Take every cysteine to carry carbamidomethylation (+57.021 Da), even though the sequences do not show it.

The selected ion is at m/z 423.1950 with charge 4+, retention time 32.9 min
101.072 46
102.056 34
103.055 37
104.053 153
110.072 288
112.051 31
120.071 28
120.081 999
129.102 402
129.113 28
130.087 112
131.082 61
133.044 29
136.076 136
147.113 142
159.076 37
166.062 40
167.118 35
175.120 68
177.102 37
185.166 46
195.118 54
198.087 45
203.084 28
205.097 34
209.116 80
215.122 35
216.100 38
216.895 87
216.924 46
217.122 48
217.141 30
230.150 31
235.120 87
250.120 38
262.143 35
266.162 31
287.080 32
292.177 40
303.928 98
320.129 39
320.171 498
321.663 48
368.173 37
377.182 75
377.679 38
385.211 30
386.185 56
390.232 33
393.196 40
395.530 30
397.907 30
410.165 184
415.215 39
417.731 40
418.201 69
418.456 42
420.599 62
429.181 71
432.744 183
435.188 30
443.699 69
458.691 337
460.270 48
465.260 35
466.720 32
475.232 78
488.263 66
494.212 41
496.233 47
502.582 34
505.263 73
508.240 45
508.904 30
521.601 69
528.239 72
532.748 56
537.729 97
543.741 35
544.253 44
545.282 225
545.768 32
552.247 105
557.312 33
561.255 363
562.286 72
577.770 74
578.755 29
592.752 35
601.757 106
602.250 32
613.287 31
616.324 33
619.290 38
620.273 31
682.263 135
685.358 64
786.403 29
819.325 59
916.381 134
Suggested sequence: RYPAGASAPHCEMSR, probability 99%
Chemical formula: C69H108N24O22S2
Theoretical neutral mass: 1688.7511 Da
Precursor mass error: -0.1 ppm
Matched intensity: 36%
Cleavages seen: 11 of 14
From protein: Tapasin (Tapbp, Q9R233)
Location: 84-98
Interpreted peaks: y1 +R at 175.12, y3 +MS at 393.20, y5 +CE at 682.26, y6 +H at 819.33, y6^2+ at 410.17, y7 +P at 916.38, y7^2+ at 458.69, y8^2+ +A at 494.21, y9^2+ +S at 537.73, y11^2+ +GA at 601.76, b2 +RY at 320.17, b3^2+ +P at 209.12, b4 +A at 488.26, b5 +G at 545.28, b6 +A at 616.32, y11-18^2+ at 592.75, b10-17^2+ at 496.23, a1 at 129.11, a2 at 292.18, a4 at 460.27, internal-GAS-18 at 198.09, internal-GAS at 216.10, imm E at 102.06, imm M at 104.05, imm H at 110.07, imm C(cam) at 133.04, imm Y at 136.08

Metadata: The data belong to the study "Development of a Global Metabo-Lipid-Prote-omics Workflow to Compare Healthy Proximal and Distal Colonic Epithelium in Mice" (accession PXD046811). Sample origin: Mus musculus. Proteins were digested with trypsin. Peptides were fragmented with HCD and the spectra were recorded on Q Exactive HF-X.